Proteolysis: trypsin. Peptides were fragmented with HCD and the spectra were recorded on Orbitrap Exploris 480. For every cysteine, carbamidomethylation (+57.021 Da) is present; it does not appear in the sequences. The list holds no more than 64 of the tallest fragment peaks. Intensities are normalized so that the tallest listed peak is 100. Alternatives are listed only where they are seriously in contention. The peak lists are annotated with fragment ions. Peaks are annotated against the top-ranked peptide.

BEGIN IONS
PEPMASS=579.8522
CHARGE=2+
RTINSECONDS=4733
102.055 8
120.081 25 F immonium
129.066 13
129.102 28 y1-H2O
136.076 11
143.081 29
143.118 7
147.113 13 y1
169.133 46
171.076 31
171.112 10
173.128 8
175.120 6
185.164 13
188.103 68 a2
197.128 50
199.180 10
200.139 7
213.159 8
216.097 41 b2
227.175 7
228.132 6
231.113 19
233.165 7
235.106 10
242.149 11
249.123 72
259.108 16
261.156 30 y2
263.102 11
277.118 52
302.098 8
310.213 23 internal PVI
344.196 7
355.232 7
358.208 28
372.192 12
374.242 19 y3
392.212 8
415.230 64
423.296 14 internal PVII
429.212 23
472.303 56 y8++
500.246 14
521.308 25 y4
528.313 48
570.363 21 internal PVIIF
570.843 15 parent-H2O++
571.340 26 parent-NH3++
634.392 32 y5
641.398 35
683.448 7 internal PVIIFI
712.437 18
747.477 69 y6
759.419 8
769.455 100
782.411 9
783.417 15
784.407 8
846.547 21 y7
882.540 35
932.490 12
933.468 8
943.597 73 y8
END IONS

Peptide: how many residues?
Peptide length = 10 residues.

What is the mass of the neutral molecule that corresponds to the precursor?
Mass (neutral) 1157.690 Da, computed as (m/z − 1.00728) × 2.

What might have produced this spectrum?
1. NTPVIIFINK (prob. 0.90)
Further peaks fit a co-eluting peptide: EFIGAIIGPGGK (2+), giving 277.118 -> b2; 358.208 -> y4; 415.230 -> y5; 528.313 -> y6; 641.398 -> y7; 712.437 -> y8; 769.455 -> y9; 882.540 -> y10